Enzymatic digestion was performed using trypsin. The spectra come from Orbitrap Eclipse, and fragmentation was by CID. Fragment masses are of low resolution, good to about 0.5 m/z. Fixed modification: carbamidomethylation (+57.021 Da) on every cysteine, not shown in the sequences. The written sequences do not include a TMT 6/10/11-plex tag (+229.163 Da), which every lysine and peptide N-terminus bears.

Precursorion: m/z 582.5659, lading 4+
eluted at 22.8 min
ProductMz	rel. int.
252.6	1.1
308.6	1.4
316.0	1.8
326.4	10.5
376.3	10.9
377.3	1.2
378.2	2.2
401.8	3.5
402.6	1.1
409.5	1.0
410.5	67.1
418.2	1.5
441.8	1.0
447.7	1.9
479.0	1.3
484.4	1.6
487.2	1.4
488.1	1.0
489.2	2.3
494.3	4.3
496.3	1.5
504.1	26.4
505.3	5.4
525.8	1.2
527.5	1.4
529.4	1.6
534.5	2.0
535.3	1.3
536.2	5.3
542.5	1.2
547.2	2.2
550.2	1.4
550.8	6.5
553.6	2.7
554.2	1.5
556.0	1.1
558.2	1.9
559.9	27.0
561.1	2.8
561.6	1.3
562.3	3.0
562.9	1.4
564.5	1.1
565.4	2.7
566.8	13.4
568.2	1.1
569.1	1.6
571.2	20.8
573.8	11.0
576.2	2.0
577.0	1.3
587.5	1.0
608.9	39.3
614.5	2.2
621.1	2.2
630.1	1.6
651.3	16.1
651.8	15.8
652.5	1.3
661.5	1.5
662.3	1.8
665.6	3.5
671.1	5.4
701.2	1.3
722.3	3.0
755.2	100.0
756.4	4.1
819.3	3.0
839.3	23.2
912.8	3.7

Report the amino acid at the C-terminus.
K, that is, lysine.

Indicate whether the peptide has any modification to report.
Yes, report oxidation on M15.

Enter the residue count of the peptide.
17 amino acid residues.

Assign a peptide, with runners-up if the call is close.
HEARPHPQASPAPAM(ox)QK (almost certain)

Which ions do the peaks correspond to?
376.3 y1 | 504.1 y2 | 651.3 y3 | 326.4 y3++ | 722.3 y4 | 819.3 y5 | 494.3 y7++ | 671.1 b10++ | 755.2 b12++ | 839.3 b14++ | 559.9 b14+++ | 608.9 b15+++ | 410.5 y5++ or b5++ | 377.3 y1 isotope

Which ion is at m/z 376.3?
m/z 376.3, ion y1, the last residue (K), charge 1+.

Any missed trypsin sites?
Zero missed sites.

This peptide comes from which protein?
Protein bassoon (Bsn, O88737), residues 3686 to 3702.